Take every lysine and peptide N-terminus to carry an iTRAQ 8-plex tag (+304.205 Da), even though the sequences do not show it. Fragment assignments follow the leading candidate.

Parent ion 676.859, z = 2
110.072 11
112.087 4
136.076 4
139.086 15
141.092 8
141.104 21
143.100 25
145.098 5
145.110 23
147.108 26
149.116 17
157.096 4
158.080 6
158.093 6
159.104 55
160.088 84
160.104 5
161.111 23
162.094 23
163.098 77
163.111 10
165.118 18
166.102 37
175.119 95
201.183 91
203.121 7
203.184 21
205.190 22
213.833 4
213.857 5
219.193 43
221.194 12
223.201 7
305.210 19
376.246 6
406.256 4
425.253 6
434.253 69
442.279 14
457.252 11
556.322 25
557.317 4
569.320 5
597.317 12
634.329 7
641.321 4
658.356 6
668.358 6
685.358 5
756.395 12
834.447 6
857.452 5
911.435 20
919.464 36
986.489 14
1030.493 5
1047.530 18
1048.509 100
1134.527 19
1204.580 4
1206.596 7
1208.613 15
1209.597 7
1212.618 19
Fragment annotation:
175.119: y1
442.279: y4
556.322: y5
685.358: y6
756.395: y7
919.464: y8
434.253: b1
597.317: b2
668.358: b3
911.435: b5
158.093: y1-NH3
425.253: y4-NH3
406.256: a1
569.320: a2
112.087: imm R-NH3
136.076: imm Y
305.210: cleaved tag
Potential peptides: {"EYAENPAVR": "high, 99%"}
Modifications: only the fixed ones
Elemental formula: C52[13C]7H93N16[15N]O19
Monoisotopic mass: 1351.7039 Da
Matched intensity: 26%
Backbone bonds with an ion: 6 of 8
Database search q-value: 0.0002
Measured neutral mass: 1351.703 Da

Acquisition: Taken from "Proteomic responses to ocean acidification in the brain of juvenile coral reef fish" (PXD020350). Organism of origin: Acanthochromis polyacanthus. Proteolysis was carried out with trypsin. The instrument in this experiment was Q Exactive HF.